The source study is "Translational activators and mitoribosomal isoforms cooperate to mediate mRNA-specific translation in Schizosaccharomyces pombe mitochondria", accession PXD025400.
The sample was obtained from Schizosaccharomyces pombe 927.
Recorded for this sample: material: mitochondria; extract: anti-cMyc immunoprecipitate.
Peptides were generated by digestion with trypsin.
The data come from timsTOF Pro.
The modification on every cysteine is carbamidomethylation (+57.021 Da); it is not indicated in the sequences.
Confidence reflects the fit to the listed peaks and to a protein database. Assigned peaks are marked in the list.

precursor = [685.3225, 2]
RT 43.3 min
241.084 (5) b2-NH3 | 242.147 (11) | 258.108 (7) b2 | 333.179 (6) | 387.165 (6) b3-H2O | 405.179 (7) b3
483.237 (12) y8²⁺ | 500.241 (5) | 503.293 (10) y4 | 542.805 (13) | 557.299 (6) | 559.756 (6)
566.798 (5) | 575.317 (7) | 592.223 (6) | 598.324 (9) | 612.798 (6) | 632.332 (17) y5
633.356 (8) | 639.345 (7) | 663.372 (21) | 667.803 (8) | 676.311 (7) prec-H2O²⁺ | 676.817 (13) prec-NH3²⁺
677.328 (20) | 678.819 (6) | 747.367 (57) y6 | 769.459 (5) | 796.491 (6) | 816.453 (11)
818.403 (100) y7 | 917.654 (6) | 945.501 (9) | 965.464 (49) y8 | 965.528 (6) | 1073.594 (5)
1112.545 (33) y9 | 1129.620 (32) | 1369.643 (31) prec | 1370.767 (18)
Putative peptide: EQFFADEEAKR
Match confidence: 0.99
Modified residues: none
Calculated monoisotopic mass: 1368.6310 Da
Precursor error: -0.4 ppm
Intensity explained: 59%
Cleavages seen: 6 of 10
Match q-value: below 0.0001
Taxon: Schizosaccharomyces pombe
Neutral mass: 1368.630 Da
Stretches of unproven order: E1-Q2, E8-R11